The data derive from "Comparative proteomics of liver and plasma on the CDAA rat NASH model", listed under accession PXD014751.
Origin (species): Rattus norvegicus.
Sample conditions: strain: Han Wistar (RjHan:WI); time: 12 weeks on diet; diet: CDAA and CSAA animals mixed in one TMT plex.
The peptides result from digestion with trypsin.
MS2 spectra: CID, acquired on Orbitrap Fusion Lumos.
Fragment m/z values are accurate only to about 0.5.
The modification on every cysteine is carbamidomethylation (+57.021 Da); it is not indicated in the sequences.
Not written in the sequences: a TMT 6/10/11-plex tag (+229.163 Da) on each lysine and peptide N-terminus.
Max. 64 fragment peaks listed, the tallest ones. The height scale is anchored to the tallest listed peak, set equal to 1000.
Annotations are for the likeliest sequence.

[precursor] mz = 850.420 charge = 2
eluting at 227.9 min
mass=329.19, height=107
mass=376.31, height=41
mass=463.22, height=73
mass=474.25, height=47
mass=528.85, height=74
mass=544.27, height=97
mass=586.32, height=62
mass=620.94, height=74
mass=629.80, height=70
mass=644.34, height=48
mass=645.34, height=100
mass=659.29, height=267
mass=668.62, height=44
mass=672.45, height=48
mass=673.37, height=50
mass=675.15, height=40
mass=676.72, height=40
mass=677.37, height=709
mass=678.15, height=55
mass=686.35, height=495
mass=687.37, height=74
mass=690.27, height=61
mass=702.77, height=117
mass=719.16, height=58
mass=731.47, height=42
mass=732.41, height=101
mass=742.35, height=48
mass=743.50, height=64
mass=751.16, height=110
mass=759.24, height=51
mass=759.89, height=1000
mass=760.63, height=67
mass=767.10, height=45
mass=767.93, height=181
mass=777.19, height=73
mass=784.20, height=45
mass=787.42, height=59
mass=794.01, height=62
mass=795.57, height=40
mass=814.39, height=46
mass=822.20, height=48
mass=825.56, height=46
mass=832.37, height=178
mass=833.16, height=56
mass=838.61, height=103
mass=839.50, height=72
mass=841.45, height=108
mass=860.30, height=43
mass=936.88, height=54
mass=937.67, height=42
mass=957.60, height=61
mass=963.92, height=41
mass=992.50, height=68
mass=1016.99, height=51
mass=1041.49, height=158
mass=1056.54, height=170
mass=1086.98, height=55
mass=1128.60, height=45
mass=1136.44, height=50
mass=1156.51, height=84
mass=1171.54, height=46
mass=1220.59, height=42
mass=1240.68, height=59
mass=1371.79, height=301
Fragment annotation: 329.19 [y2] | 644.34 [y5] | 743.50 [y6] | 1041.49 [y9] | 1156.51 [y10] | 544.27 [b3] | 659.29 [b4] | 957.60 [b7] | 1056.54 [b8] | 1171.54 [b9] | 1371.79 [b11] | 825.56 [b6-H2O] | 1240.68 [b10-H2O] | 841.45 [precursor-H2O^2+]
Peptide matches: {"SNLDPSNVDSLFY": "99%"}
PTMs: only the fixed ones | Explained intensity: 24% | Bond coverage: 6 of 12 | Protein's organism: Rattus norvegicus | Precursor neutral mass: 1698.825 Da